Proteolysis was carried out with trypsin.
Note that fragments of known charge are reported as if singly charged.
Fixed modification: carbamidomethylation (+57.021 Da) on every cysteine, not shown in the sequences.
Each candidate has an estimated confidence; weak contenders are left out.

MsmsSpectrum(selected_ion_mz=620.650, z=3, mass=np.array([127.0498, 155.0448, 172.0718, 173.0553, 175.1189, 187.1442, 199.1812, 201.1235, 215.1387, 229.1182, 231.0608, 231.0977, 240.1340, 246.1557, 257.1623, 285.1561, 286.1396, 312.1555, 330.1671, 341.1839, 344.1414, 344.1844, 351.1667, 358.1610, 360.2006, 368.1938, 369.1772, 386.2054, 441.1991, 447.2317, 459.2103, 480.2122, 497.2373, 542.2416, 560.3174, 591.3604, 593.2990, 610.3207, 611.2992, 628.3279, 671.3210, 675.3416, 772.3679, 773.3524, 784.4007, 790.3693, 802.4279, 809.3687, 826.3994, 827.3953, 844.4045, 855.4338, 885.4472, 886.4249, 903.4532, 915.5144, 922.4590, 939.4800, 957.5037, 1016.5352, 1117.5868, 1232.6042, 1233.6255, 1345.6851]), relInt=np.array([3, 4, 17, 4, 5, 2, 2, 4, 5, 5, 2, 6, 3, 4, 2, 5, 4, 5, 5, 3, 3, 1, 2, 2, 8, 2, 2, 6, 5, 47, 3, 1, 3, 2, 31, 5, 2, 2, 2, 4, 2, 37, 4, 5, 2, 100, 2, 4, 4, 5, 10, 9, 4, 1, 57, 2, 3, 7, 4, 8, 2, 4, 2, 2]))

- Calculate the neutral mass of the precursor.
  Computed: 1858.928 Da. Method: (m/z − 1.00728) × 3.

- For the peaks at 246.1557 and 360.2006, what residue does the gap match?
  The gap amounts to 114.0449; the matching residue is asparagine (N) at residue mass 114.0429.

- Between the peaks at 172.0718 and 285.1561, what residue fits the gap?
  That is a gap of 113.0843, so it matches leucine or isoleucine (L/I) (residue mass 113.0841).

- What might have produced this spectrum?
  GNLTELDTLLDDLSNAR
Est. probability: 0.99

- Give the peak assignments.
  y7+ at 790.3693, y8+ at 903.4532, y4+ at 447.2317, y6+ at 675.3416, y5+ at 560.3174, b2+ at 172.0718, b8+ at 844.4045, y9+ at 1016.5352, y3+ at 360.2006, b9-H2O+ at 939.4800, int. TE at 231.0977, b4+ at 386.2054, b3+ at 285.1561, int. LDT-H2O at 312.1555, int. LD at 229.1182, int. LDT at 330.1671, int. LT at 215.1387, y1+ at 175.1189, int. LS at 201.1235, b2-NH3+ at 155.0448, y11+ at 1232.6042, y2+ at 246.1557, b8-H2O+ at 826.3994, b6+ at 628.3279, y8-H2O+ at 885.4472, b5-H2O+ at 497.2373, int. TELD at 459.2103, b4-NH3+ at 369.1772, b4-H2O+ at 368.1938, b6-H2O+ at 610.3207, y12+ at 1345.6851, y10+ at 1117.5868, int. ELD at 358.1610, int. DD at 231.0608, int. LT-CO at 187.1442, b6-NH3+ at 611.2992, a3+ at 257.1623, y8-NH3+ at 886.4249, int. LTE at 344.1844